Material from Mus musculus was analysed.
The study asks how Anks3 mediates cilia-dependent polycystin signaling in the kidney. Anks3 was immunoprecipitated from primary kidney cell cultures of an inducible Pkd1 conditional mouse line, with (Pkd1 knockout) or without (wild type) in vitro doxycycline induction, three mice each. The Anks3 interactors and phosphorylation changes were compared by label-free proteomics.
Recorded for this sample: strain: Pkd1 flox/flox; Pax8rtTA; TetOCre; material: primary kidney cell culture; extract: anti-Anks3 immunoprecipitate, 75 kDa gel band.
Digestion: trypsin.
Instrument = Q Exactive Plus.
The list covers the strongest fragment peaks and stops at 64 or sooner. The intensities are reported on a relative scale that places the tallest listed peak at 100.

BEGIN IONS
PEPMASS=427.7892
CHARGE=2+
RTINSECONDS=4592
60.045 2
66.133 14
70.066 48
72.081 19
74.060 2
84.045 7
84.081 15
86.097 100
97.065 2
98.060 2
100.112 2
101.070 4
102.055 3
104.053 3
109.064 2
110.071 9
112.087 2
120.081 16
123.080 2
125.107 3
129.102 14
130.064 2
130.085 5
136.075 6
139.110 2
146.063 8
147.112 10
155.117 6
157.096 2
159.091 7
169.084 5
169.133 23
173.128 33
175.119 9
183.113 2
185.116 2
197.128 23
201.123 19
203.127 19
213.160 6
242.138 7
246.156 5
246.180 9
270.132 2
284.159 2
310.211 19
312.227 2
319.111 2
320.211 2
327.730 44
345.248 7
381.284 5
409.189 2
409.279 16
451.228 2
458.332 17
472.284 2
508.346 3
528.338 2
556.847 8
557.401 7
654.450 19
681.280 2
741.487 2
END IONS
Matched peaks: 147.112 y1+ +K; 246.180 y2+ +V; 345.248 y3+ +V; 458.332 y4+ +I; 557.401 y5+ +V; 654.450 y6+ +P; 327.730 y6++; 741.487 y7+ +S; 201.123 b2+ +LS; 129.102 y1-H2O+; 130.085 y1-NH3+; 183.113 b2-H2O+; 173.128 a2+; 169.133 internal PV-CO; 197.128 internal PV; 213.160 internal VI; 284.159 internal SPV; 310.211 internal PVI; 312.227 internal VIV; 409.279 internal PVIV; 508.346 internal PVIVV; 60.045 imm S; 70.066 imm P; 72.081 imm V; 84.081 imm K-NH3; 86.097 imm L/I
Hits:
1. LSPVIVVK - 99%
PTMs: none | Molecular formula: C41H75N9O10 | Error: +0.2 ppm | Cleavages seen: 7 of 7 | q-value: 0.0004 | Protein: Crystallin beta-gamma domain containing 1 (Crybg1, A0A0G2JG52) | Position in protein: 1397-1404 | Residues the ladder does not order: none